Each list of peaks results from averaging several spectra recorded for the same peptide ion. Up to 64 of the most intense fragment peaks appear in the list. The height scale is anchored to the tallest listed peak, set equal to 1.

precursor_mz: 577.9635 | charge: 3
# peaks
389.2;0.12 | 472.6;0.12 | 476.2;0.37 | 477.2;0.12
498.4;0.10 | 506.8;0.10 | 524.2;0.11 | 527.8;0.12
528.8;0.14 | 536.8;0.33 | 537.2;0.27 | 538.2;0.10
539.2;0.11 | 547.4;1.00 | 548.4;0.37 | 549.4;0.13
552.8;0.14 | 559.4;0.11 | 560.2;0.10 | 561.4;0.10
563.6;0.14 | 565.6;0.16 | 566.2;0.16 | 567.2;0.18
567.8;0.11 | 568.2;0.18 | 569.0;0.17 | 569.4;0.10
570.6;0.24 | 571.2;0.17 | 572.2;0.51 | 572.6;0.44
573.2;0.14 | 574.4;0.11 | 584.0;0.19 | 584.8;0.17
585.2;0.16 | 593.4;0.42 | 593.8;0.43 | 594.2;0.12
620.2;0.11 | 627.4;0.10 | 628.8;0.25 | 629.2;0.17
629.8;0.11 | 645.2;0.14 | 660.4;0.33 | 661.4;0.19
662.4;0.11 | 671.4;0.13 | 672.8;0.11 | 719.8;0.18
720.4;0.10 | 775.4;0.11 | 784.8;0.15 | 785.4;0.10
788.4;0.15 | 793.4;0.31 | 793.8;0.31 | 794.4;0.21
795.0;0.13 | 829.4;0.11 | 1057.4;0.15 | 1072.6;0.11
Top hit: KLQQESDDQIASLEK [99%]
Order not shown by the fragments: K1-Q4, S6-D7, L13-E14
What each peak is: y3 389.2, y4 476.2, y5 547.4, y6 660.4, y7 788.4, b4 498.4, b5 627.4, b7 829.4, b9 1072.6, b9^2 536.8, b10^2 593.4, b11^2 628.8, b14^2 793.4, precursor-H2O^3 572.2, y4 13C 477.2, y5 13C 548.4

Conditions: Derived from Danio rerio. The peptide ions were fragmented by CID. The fragment scans are low resolution (about ±0.5 m/z).